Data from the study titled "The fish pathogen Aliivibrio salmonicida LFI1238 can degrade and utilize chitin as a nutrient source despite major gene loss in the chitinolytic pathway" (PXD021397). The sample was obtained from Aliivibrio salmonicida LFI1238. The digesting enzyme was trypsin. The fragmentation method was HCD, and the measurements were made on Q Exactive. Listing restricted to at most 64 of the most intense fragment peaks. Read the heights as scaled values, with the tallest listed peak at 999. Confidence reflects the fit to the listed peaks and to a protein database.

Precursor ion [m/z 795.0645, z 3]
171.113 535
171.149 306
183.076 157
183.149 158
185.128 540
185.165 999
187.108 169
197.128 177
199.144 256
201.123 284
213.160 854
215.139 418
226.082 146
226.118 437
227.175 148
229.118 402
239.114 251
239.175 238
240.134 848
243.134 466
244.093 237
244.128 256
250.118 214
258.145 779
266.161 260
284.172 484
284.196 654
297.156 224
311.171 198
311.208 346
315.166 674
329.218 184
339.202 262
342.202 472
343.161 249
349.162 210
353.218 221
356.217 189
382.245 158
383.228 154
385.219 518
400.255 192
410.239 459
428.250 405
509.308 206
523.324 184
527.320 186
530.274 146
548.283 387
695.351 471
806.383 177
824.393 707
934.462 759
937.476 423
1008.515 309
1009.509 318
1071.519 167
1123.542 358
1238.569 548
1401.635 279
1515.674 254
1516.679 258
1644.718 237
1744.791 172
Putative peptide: IGSVALVVENYDDAIEFYTHK
Match confidence: secure, 99%
Elemental formula: C109H163N25O35; Calculated monoisotopic mass: 2382.1743 Da; Source protein: VOC domain-containing protein (VSAL_I1404, B6EKR6); Position in protein: 9-29; Species: Aliivibrio salmonicida; Residues the ladder does not order: I1-G2, V4-A5, L6-V8, H20-K21
Peaks accounted for:
171.113 535 b2
171.149 306 none
183.076 157 none
183.149 158 none
185.128 540 none
185.165 999 none
187.108 169 none
197.128 177 none
199.144 256 none
201.123 284 none
213.160 854 none
215.139 418 none
226.082 146 none
226.118 437 int(GSV-H2O)
227.175 148 none
229.118 402 none
239.114 251 none
239.175 238 none
240.134 848 b3-H2O
243.134 466 none
244.093 237 none
244.128 256 int(GSV)
250.118 214 none
258.145 779 b3
266.161 260 y2-H2O
284.172 484 y2
284.196 654 int(VAL)
297.156 224 none
311.171 198 none
311.208 346 none
315.166 674 int(GSVA)
329.218 184 none
339.202 262 b4-H2O
342.202 472 none
343.161 249 int(VEN)
349.162 210 none
353.218 221 none
356.217 189 none
382.245 158 none
383.228 154 none
385.219 518 y3
400.255 192 a5
410.239 459 b5-H2O
428.250 405 b5
509.308 206 none
523.324 184 b6-H2O
527.320 186 none
530.274 146 y4-H2O
548.283 387 y4
695.351 471 y5
806.383 177 y6-H2O
824.393 707 y6
934.462 759 none
937.476 423 y7
1008.515 309 y8
1009.509 318 none
1071.519 167 none
1123.542 358 y9
1238.569 548 y10
1401.635 279 y11
1515.674 254 y12
1516.679 258 y12 iso1
1644.718 237 y13
1744.791 172 none